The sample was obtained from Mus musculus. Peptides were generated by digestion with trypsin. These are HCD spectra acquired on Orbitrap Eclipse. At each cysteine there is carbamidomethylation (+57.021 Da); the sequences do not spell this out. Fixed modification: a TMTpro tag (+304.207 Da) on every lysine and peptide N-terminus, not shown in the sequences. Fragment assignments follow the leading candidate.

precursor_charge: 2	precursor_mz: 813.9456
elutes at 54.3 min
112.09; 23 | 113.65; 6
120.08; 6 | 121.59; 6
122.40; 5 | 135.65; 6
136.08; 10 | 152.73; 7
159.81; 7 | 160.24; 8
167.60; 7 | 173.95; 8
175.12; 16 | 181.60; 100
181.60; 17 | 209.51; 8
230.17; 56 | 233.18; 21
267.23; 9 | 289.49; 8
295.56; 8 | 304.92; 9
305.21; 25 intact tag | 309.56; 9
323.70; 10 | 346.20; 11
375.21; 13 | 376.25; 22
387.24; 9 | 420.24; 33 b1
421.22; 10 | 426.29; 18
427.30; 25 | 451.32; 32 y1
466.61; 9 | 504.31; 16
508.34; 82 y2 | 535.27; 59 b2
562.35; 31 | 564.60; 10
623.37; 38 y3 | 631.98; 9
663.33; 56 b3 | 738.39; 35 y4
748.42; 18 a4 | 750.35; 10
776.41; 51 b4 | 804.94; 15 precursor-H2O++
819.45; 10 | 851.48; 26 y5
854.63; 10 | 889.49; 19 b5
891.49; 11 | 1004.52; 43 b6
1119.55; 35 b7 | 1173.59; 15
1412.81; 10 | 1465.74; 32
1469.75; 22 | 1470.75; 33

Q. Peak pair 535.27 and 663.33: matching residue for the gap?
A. It works out to 128.06, which fits glutamine (Q) (residue mass 128.06).

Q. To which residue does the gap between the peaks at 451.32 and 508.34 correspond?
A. The step is 57.02; glycine (G) has residue mass 57.02 and matches it.

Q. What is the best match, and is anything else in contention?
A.
1. DDQLLDDGK, probability 0.99

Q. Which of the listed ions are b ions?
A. b1, b2, b3, b4, b5, b6 and b7.

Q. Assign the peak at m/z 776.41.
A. m/z 776.41 is assigned as b4, that is, the first 4 residues (DDQL), charge 1+.

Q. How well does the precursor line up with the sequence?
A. Since the calculated m/z is 813.9452, the error works out to +0.5 ppm.